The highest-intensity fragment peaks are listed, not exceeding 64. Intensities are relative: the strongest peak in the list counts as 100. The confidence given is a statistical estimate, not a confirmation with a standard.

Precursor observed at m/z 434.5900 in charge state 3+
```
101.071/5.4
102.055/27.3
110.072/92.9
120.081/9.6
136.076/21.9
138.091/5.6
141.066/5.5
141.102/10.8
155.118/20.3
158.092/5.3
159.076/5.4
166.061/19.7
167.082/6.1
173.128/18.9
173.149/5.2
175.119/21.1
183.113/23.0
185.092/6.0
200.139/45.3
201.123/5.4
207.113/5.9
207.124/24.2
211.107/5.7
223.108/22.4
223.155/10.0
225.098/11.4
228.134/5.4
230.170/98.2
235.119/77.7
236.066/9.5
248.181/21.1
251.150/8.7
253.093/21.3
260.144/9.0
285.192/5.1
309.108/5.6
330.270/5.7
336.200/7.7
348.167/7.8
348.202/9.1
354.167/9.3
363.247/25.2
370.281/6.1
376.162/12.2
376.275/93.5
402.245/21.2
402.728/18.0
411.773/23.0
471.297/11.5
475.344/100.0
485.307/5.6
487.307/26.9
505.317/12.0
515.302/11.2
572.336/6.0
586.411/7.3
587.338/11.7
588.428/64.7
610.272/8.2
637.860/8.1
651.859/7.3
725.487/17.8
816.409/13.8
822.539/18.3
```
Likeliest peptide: NLDHPHIVK[+229.1629]
Confidence: near certain, 99%
Alternative assignments: -
Formula: C56[13C]4H97N16[15N]O15
Calculated mass: 1300.7455 Da
Precursor error: +2.1 ppm
Cleavages seen: 6 of 8
Protein: Protein-tyrosine kinase 2-beta (Ptk2b, Q9QVP9)
Protein positions: 480-488
Species: Mus musculus
Measured neutral mass: 1300.748 Da
Labelled peaks:
```
101.071/5.4 (none)
102.055/27.3 (none)
110.072/92.9 (imm(H))
120.081/9.6 (none)
136.076/21.9 (none)
138.091/5.6 (none)
141.066/5.5 (none)
141.102/10.8 (none)
155.118/20.3 (none)
158.092/5.3 (none)
159.076/5.4 (none)
166.061/19.7 (none)
167.082/6.1 (none)
173.128/18.9 (none)
173.149/5.2 (none)
175.119/21.1 (none)
183.113/23.0 (none)
185.092/6.0 (none)
200.139/45.3 (a_2)
201.123/5.4 (none)
207.113/5.9 (none)
207.124/24.2 (none)
211.107/5.7 (b_2-NH3)
223.108/22.4 (none)
223.155/10.0 (none)
225.098/11.4 (none)
228.134/5.4 (b_2)
230.170/98.2 (cleaved tag)
235.119/77.7 (none)
236.066/9.5 (none)
248.181/21.1 (none)
251.150/8.7 (none)
253.093/21.3 (none)
260.144/9.0 (none)
285.192/5.1 (none)
309.108/5.6 (none)
330.270/5.7 (none)
336.200/7.7 (none)
348.167/7.8 (none)
348.202/9.1 (internal PHI)
354.167/9.3 (none)
363.247/25.2 (y_4^2)
370.281/6.1 (none)
376.162/12.2 (none)
376.275/93.5 (y_1)
402.245/21.2 (none)
402.728/18.0 (none)
411.773/23.0 (y_5^2)
471.297/11.5 (none)
475.344/100.0 (y_2)
485.307/5.6 (none)
487.307/26.9 (none)
505.317/12.0 (none)
515.302/11.2 (none)
572.336/6.0 (none)
586.411/7.3 (none)
587.338/11.7 (none)
588.428/64.7 (y_3)
610.272/8.2 (none)
637.860/8.1 (none)
651.859/7.3 (none)
725.487/17.8 (y_4)
816.409/13.8 (none)
822.539/18.3 (y_5)
```

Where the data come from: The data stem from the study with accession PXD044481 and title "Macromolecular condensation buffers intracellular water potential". The sample was obtained from Mus musculus. Primary mouse lung fibroblasts were adapted for two weeks to different temperatures and medium osmolarities to study proteome and phosphoproteome adaptation to changes in water potential. Ten samples (five conditions in duplicate) were TMT-labelled, pooled and fractionated. Protease: trypsin. Acquisition: HCD on Q Exactive.